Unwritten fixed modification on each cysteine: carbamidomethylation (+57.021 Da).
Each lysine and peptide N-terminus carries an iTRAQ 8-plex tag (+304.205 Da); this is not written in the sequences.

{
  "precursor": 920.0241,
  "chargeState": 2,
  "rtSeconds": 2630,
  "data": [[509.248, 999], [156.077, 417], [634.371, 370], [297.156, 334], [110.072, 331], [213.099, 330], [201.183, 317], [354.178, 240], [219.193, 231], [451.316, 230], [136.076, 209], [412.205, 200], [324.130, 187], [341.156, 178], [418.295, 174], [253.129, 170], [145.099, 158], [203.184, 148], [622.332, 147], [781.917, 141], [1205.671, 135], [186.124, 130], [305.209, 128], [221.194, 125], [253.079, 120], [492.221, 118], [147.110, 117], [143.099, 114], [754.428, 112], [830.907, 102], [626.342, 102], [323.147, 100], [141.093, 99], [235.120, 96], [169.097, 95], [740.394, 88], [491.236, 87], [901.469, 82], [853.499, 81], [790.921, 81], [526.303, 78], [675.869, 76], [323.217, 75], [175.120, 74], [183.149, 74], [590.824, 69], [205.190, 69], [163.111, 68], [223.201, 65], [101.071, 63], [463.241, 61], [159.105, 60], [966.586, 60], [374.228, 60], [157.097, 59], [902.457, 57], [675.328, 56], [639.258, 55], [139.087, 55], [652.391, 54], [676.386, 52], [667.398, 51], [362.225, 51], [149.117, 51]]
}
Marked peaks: {"tag ion": 305.209, "b1": 418.295, "y1": 451.316, "b3": 634.371, "y3": 652.391, "y8": 1205.671}
Suggested sequence: LTDPLDDISNK
Match probability: 0.90
Elemental formula: C66[13C]14H135N19[15N]2O27
Calculated mass: 1838.0247 Da
Precursor error: +4.9 ppm
Intensity explained: 12%
Cleavages seen: 4 of 10
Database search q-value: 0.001
Order not fixed by the main ion series: T2-D3, P4-I8, S9-N10

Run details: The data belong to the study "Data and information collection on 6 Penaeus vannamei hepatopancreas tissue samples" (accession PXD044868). Source species: Penaeus vannamei. Sample conditions: material: hepatopancreas; treatment: white spot syndrome virus infection; time: 12 h post infection. Proteins were cut into peptides with trypsin. Spectra from Q Exactive HF.